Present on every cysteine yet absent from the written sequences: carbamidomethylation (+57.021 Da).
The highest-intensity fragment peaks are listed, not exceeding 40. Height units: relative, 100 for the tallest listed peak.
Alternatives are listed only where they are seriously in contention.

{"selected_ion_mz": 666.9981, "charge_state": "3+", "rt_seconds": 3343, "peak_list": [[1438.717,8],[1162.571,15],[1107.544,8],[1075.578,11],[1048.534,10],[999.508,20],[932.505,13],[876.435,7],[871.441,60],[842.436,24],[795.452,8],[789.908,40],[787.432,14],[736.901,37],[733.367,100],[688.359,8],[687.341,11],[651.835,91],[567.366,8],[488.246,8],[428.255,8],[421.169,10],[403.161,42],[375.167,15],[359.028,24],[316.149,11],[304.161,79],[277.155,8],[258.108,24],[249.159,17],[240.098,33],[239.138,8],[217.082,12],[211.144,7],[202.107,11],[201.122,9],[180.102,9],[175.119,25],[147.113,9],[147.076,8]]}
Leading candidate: EQYIYPTIVSTERDER
Probability correct: 90%
Other candidates: -
PTMs: none
Elemental formula: C87H135N23O31
Monoisotopic mass: 1997.9694 Da
Precursor error: +1.5 ppm
Intensity explained: 61%
Protein match: Pseudouridylate synthase 1 homolog (Pus1, Q9WU56)
Location: 366-381
Measured neutral mass: 1997.972 Da
Peaks accounted for: 175.119 y1; 304.161 y2; 651.835 y11(2+); 733.367 y12(2+); 789.908 y13(2+); 871.441 y14(2+); 258.108 b2; 421.169 b3; 240.098 b2-H2O; 403.161 b3-H2O; 249.159 int YI-CO; 277.155 int YI

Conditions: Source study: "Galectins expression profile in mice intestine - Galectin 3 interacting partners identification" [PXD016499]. Organism: Mus musculus. The sample: strain: C57BL/6; material: jejunum enterocytes. Digestion was done with trypsin. Tandem mass spectra were obtained by HCD.